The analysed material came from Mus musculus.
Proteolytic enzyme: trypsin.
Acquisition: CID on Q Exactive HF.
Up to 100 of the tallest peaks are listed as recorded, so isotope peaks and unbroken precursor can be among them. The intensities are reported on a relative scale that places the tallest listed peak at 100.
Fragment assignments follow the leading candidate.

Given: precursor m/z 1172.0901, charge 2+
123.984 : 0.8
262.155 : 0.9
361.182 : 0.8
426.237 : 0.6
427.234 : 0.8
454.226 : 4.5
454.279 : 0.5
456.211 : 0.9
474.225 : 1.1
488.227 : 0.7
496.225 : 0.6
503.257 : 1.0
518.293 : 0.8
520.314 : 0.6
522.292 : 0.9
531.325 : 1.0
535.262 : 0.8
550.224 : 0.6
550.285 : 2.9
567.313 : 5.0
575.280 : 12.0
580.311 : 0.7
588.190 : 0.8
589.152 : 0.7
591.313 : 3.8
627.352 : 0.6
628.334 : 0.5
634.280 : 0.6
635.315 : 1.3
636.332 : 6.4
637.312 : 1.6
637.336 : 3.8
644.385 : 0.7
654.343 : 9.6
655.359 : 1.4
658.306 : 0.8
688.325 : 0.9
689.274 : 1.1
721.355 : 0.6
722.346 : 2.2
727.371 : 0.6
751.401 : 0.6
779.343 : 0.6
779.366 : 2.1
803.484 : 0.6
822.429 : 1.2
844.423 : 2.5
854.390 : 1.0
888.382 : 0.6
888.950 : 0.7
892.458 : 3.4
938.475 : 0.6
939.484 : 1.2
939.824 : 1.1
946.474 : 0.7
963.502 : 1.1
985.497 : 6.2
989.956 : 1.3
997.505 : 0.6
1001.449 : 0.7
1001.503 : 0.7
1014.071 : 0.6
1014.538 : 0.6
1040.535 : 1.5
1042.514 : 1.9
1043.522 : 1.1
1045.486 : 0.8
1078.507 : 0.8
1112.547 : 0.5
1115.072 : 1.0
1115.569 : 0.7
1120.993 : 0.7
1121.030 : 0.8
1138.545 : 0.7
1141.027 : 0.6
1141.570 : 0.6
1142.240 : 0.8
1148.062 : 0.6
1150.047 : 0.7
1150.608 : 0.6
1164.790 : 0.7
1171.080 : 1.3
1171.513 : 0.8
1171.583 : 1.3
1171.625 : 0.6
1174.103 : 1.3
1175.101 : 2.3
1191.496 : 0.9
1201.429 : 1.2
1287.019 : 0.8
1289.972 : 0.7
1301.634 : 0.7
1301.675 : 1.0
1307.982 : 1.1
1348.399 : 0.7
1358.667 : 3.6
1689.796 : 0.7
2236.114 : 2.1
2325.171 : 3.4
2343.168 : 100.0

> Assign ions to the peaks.
262.155 is y2; 575.280 is y5; 722.346 is y6; 779.366 is y7; 892.458 is y8; 963.502 is y9; 1301.634 is y13; 1358.667 is y14; 1689.796 is y17; 1115.072 is y22++; 454.226 is b4; 567.313 is b5; 654.343 is b6; 751.401 is b7; 822.429 is b8; 985.497 is b9; 1042.514 is b10; 946.474 is y9-NH3; 636.332 is b6-H2O; 426.237 is a4; 2343.168 is precursor; 637.336 is b6-H2O isotope; 1043.522 is b10 isotope; 1115.569 is y22++ isotope

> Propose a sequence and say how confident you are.
(+57.02)-GPLELSPAYGPPGSALGFPESSR (0.85); alternatively another sequence or form (0.15)

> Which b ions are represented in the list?
b4, b5, b6, b7, b8, b9 and b10.

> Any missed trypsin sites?
It has none.

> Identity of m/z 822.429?
The identity of the m/z 822.429 peak is b8: the first 8 residues (GPLELSPA), charge 1+.

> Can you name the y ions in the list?
y2, y5, y6, y7, y8, y9, y13, y14, y17 and y22.